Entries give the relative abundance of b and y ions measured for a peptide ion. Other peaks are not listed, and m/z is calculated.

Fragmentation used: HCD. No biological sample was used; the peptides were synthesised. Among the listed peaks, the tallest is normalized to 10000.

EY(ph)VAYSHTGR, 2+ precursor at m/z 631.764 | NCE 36
	175.119 → 2500 [y1]
	232.140 → 1700 [y2]
	279.143 → 600 [y5^2]
	333.188 → 3000 [y3]
	360.675 → 800 [y6^2]
	373.080 → 5098 [b2]
	396.193 → 1200 [y7^2]
	470.247 → 3401 [y4]
	472.148 → 1899 [b3]
	543.185 → 400 [b4]
	557.279 → 9199 [y5]
	720.342 → 8999 [y6]
	791.379 → 10000 [y7]
	890.448 → 4500 [y8]

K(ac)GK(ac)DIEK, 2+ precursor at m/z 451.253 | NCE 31
	147.113 → 4600 [y1]
	228.134 → 2500 [b2]
	276.155 → 2200 [y2]
	389.239 → 1899 [y3]
	398.240 → 2500 [b3]
	504.266 → 1700 [y4]
	513.267 → 4199 [b4]
	626.351 → 800 [b5]
	674.372 → 2600 [y5]
	731.393 → 10000 [y6]
	755.393 → 600 [b6]

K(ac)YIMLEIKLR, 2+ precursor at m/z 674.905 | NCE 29
	175.119 → 1801 [y1]
	334.176 → 6401 [b2]
	416.298 → 600 [y3]
	447.260 → 4800 [b3]
	508.320 → 1200 [y8^2]
	529.382 → 800 [y4]
	578.301 → 700 [b4]
	658.425 → 3101 [y5]
	771.509 → 4099 [y6]
	902.549 → 10000 [y7]
	1015.633 → 9600 [y8]
	1178.697 → 2800 [y9]

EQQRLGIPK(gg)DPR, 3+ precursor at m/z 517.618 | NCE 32
	175.119 → 600 [y1]
	272.172 → 10000 [y2]
	356.690 → 100 [b6^2]
	363.698 → 400 [y5^2]
	386.167 → 100 [b3]
	542.268 → 200 [b4]
	629.337 → 200 [y4]
	647.373 → 300 [y10^2]
	712.374 → 1400 [b6]
	726.389 → 2700 [y5]
	825.458 → 1700 [b7]